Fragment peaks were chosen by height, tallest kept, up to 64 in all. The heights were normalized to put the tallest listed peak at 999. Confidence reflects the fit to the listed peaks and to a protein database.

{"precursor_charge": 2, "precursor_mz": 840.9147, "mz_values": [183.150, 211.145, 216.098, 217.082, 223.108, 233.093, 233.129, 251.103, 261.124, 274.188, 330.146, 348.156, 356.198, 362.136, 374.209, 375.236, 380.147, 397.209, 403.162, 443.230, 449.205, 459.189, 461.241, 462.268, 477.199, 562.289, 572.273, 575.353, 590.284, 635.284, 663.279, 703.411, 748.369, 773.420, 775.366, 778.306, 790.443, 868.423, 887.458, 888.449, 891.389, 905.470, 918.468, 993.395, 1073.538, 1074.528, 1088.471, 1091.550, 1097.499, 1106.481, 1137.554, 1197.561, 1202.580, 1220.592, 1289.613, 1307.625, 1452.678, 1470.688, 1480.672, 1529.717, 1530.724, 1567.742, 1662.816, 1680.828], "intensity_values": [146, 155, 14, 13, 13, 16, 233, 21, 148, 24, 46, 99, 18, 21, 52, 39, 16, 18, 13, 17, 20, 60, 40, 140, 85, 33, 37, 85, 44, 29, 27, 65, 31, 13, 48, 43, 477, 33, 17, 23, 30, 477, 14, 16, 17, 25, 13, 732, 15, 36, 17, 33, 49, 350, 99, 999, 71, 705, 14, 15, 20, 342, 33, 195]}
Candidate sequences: {"LPYSEWDSQISTVR": "99%"}
Mods: none
Chemical formula: C75H113N19O25
Matched intensity: 95%
Bonds covered: 12 of 13
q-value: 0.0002
From protein: Acetyl-CoA carboxylase, mitochondrial (HFA1, P32874)
Location: 907-920
Species: Saccharomyces cerevisiae
Observed mass: 1679.815 Da
Residues whose order the peaks leave open: V13-R14
Matched peaks: [(1307.63, "y11"), (1091.55, "y9"), (1470.69, "y12"), (905.47, "y8"), (790.44, "y7"), (1220.59, "y10"), (1567.74, "y13"), (233.13, "int PY-CO"), (1680.83, "precursor"), (211.15, "b2"), (261.12, "int PY"), (183.15, "a2"), (462.27, "y4"), (348.16, "int PYS"), (1289.61, "y11-H2O"), (575.35, "y5"), (477.20, "int PYSE"), (1452.68, "y12-H2O"), (703.41, "y6"), (374.21, "b3"), (1202.58, "y10-H2O"), (775.37, "y13-H2O++"), (330.15, "int PYS-H2O"), (590.28, "b5"), (778.31, "int PYSEWD"), (461.24, "b4"), (375.24, "y3"), (572.27, "b5-H2O"), (1106.48, "b9"), (562.29, "a5"), (891.39, "b7"), (663.28, "int PYSEW"), (1074.53, "y9-NH3"), (274.19, "y2"), (888.45, "y8-NH3"), (251.10, "int YS"), (362.14, "int YSE-H2O"), (356.20, "b3-H2O"), (1073.54, "y9-H2O"), (443.23, "b4-H2O"), (887.46, "y8-H2O"), (380.15, "int YSE"), (233.09, "int YS-H2O"), (216.10, "int SQ"), (1088.47, "b9-H2O"), (773.42, "y7-NH3"), (217.08, "int SE"), (403.16, "int SEW"), (223.11, "int YS-CO")]

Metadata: This sample is of Saccharomyces cerevisiae origin. Sample details: material: affinity pull-down eluate. enzyme=trypsin. Measured on Orbitrap Fusion Lumos. Peaks come from MaxQuant's processed lists, in which most multiply charged fragments are given as 1+.